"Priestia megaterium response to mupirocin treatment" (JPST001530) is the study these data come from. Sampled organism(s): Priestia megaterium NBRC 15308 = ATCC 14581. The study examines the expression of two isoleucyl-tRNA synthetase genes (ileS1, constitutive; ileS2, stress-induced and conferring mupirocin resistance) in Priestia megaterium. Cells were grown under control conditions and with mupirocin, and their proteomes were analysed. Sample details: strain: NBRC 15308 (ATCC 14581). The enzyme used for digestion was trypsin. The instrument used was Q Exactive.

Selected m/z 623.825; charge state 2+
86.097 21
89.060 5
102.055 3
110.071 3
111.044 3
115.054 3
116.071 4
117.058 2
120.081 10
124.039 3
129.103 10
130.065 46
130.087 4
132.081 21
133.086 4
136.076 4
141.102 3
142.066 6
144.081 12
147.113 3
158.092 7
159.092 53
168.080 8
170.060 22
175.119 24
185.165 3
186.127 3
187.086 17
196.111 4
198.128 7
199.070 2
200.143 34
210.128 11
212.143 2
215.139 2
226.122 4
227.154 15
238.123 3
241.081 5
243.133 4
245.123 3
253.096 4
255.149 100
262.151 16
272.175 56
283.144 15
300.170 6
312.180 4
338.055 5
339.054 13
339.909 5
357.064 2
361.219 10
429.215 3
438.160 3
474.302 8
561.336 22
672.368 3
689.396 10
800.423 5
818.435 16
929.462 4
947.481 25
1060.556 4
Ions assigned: y1 at 175.119; y2 at 262.151; y3 at 361.219; y4 at 474.302; y5 at 561.336; y6 at 689.396; y7 at 818.435; y8 at 947.481; y9 at 1060.556; b2 at 300.170; b3 at 429.215; y1-NH3 at 158.092; y2-NH3 at 245.123; y6-NH3 at 672.368; y7-H2O at 800.423; y8-H2O at 929.462; a2 at 272.175; L/I immonium at 86.097; E immonium at 102.055; W immonium at 159.092
Peptide candidates:
1) WLEEQSLVSR (prob. 0.99)
Modified residues: none; Calculated mass: 1245.6354 Da; Share of listed intensity explained: 40%; Bond coverage: 9 of 9; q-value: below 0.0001; Source protein: Cys/Met metabolism PLP-dependent enzyme family protein (BG04_3711, A0A0B6AFT5); Species: Priestia megaterium; Residues whose order the peaks leave open: none